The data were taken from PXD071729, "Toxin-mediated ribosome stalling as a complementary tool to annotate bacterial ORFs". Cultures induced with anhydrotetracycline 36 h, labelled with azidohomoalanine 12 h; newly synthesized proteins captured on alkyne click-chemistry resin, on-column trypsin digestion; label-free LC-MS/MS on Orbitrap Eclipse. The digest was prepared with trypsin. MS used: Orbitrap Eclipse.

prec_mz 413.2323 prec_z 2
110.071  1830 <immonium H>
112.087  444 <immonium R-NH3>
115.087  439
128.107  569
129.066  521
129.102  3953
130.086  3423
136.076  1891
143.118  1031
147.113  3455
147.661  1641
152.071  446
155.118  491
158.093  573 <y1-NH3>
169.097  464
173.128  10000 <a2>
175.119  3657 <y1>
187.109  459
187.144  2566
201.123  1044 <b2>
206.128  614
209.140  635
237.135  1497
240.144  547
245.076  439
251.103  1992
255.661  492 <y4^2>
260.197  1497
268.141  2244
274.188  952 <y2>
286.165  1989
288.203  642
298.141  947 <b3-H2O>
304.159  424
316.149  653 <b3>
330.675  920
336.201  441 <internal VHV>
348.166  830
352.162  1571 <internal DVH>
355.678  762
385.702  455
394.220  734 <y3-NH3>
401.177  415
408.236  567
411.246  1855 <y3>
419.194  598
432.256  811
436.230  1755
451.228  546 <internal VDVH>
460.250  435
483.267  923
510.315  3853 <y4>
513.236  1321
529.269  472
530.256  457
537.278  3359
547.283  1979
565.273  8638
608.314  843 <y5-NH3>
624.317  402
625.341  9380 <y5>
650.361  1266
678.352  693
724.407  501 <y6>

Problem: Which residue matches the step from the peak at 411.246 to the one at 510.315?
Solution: Spacing 99.069 -> valine (V), residue mass 99.068.

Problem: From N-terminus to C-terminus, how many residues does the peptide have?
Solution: The peptide is 7 residues long.

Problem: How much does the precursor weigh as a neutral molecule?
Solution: With 1.00728 as the proton mass, (m/z − 1.00728) × 2 = 824.450 Da.

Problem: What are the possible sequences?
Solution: TVDVHVR
Confidence: 99%

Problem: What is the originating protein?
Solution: Transcriptional regulatory protein (Rv0818, O53830), residues 189 to 195; number of other genes with the same peptide: 1.

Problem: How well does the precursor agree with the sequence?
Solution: The deviation from the calculated m/z of 413.2325 is -0.5 ppm.

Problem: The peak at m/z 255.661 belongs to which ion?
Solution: m/z 255.661 represents y4^2, namely the last 4 residues (VHVR), charge 2+.